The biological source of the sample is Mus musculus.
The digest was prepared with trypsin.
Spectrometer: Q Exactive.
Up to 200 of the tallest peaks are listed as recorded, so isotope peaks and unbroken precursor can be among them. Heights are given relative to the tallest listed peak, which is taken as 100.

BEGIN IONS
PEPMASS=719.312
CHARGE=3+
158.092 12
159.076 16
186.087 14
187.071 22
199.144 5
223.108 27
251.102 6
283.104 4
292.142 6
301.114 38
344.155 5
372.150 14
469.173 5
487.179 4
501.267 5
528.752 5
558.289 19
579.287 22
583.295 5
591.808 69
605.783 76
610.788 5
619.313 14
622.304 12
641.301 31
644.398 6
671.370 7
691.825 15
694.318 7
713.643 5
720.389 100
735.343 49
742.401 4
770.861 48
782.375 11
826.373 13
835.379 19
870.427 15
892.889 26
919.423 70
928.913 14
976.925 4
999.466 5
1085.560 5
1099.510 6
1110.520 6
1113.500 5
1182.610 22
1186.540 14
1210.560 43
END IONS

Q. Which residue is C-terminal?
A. Residue: arginine (R).

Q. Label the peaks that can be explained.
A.
mz,ion
579.287,y5
694.318,y6 +D
919.423,y8 +PQ
528.752,y9²⁺ +H
1113.500,y10 +G
1210.560,y11 +P
605.783,y11²⁺
641.301,y12²⁺ +A
691.825,y13²⁺ +T
735.343,y14²⁺ +S
770.861,y15²⁺ +A
835.379,y16²⁺ +E
892.889,y17²⁺ +D
187.071,b2 +GE
301.114,b3 +N
372.150,b4 +A
487.179,b5 +D
158.092,y1-NH3
826.373,y16-H2O²⁺
976.925,y19-NH3²⁺
283.104,b3-H2O
469.173,b5-H2O
159.076,a2
344.155,a4
713.643,parent-NH3³⁺
186.087,NA internal
223.108,SY-CO internal
251.102,SY internal
292.142,PGH internal

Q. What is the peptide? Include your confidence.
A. GENADEASTAPGHPQDGSYPR - 99%

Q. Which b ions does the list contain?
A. b2, b3, b4 and b5.